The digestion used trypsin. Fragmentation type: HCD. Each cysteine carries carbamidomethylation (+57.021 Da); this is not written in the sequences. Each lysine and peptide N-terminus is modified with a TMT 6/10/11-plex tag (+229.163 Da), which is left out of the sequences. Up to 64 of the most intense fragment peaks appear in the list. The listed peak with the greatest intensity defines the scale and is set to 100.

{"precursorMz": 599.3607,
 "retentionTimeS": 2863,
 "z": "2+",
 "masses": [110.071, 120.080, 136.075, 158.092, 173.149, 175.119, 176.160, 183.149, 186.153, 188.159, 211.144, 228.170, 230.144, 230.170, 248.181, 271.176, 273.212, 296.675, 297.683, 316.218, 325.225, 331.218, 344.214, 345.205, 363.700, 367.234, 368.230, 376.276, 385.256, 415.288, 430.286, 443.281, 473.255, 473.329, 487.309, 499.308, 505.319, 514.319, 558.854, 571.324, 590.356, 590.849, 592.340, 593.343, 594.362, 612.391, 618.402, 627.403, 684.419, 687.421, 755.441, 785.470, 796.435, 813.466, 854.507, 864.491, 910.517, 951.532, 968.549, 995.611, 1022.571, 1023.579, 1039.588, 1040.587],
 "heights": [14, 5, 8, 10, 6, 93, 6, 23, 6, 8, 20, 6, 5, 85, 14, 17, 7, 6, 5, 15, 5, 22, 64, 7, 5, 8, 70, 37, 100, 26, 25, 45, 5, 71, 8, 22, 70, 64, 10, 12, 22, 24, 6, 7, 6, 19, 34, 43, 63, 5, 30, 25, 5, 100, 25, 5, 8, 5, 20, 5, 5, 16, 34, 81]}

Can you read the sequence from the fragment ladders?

Precursor m/z 599.3607 at 2+ works out to 1196.707 Da neutral mass.

y ladder from the C-terminus, baseline water + proton = 19.018:
y1 175.119: +156.101 = R
y3 385.256: +210.137 = a gap that may be L/I + P (this step gives no order)
y ion 571.324: +186.068 = a gap that may be W, or A + D, or E + G (this step gives no order)
y ion 755.441: +184.117 = a gap that may be A + L/I (this step gives no order)
y ion 854.507: +99.066 = V
The last y ion falls 343.21 short of MH+, which corresponds to N with the terminal +229.16

b ions in order from the N-terminus, measured from a proton (1.007):
b1 344.214: +343.207 = N with the terminal +229.16
b2 443.281: +99.067 = V
b3 514.319: +71.038 = A
b4 627.403: +113.084 = L/I
b5 684.419: +57.016 = G
b6 813.466: +129.047 = E
b7 910.517: +97.051 = P
Remaining mass between the last b ion and MH+ - H2O: 269.19 = a gap that may be L/I + R (this step gives no order)

The complement of y 175.119 lies 113.09 from b 910.517: L/I

It matches NVALGEPLR, which is 1196.708 Da by calculation. Caveat: nothing in these steps tells L from I.

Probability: 99%
Assignments: 158.09 = y1-17, 175.12 = y1, 183.15 = int. PL-28, 211.14 = int. PL, 230.17 = whole tag, 271.18 = y2-17, 316.22 = a1, 344.21 = b1, 368.23 = y3-17, 385.26 = y3, 415.29 = a2, 443.28 = b2, 514.32 = b3, 571.32 = y5, 590.36 = p-18^2, 590.85 = p-17^2, 627.40 = b4, 684.42 = b5, 755.44 = y7, 785.47 = a6, 796.44 = b6-17, 813.47 = b6, 854.51 = y8, 910.52 = b7